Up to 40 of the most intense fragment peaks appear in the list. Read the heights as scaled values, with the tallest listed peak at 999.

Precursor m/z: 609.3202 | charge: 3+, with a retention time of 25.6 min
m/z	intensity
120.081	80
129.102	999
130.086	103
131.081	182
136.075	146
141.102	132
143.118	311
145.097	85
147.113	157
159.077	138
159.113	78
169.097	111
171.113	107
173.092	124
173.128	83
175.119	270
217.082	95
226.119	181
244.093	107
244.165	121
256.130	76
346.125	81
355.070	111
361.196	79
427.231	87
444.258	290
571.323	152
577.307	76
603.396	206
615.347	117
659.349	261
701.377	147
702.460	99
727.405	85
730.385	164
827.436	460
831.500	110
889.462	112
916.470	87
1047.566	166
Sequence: SASLKQPSAEPASQPATR - strong
Formula: C76H128N24O28
Theoretical neutral mass: 1824.9330 Da
Error: +3.2 ppm
Intensity explained: 31%
Cleavages seen: 7 of 17
Assignments: 131.08 [a2]; 159.08 [b2]; 175.12 [y1]; 256.13 [int. PSA]; 427.23 [y4-NH3]; 444.26 [y4]; 615.35 [b6]; 659.35 [y6]; 730.39 [y7]; 827.44 [y8]

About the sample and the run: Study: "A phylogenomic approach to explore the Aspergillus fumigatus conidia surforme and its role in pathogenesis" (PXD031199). Sample conditions: material: conidial surface peptides (trypsin shaving); medium: potato dextrose agar. For digestion, trypsin was used. Spectra from Q Exactive HF.